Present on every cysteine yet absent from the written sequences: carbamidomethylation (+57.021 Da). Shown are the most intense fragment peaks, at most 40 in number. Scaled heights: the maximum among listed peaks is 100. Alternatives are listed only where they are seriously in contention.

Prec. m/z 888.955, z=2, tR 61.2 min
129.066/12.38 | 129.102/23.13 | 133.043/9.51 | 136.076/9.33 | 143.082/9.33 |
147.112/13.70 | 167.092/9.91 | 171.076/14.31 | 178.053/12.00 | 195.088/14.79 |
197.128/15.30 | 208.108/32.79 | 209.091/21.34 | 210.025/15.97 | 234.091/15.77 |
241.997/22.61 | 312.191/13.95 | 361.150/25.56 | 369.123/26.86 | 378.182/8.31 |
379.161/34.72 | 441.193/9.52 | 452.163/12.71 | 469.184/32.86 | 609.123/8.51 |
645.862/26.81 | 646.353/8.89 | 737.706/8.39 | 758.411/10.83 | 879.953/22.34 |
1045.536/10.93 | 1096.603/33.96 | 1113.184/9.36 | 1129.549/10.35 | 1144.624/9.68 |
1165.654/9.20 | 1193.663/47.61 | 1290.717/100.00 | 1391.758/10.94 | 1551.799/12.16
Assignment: QPCTPPPQLQQQQVK - almost certain, 99%
Modifications: only the fixed ones
Elemental formula: C76H125N23O24S
Theoretical neutral mass: 1775.8989 Da
Explained intensity: 58%
Protein: Cornifin-B (SPRR1B, P22528)
Position in protein: 8-22
Precursor neutral mass: 1775.895 Da
Stretches of unproven order: Q1-P2, P7-L9, Q10-V14
Fragment matches: 129.102: y1-H2O, 133.043: imm. C(cam), 147.112: y1, 208.108: b2-H2O, 209.091: b2-NH3, 369.123: b3-NH3, 469.184: b4-H2O, 645.862: y11²⁺, 758.411: y6, 879.953: p-H2O²⁺, 1096.603: y9, 1129.549: b10-H2O, 1193.663: y10, 1290.717: y11, 1391.758: y12, 1551.799: y13

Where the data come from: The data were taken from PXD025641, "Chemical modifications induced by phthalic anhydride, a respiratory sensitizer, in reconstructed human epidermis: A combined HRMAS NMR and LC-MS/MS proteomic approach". This one is from Homo sapiens. Sample details: material: reconstructed human epidermis; treatment: phthalic anhydride (13C). Proteins were subjected to digestion with trypsin. MS used: Q Exactive HF.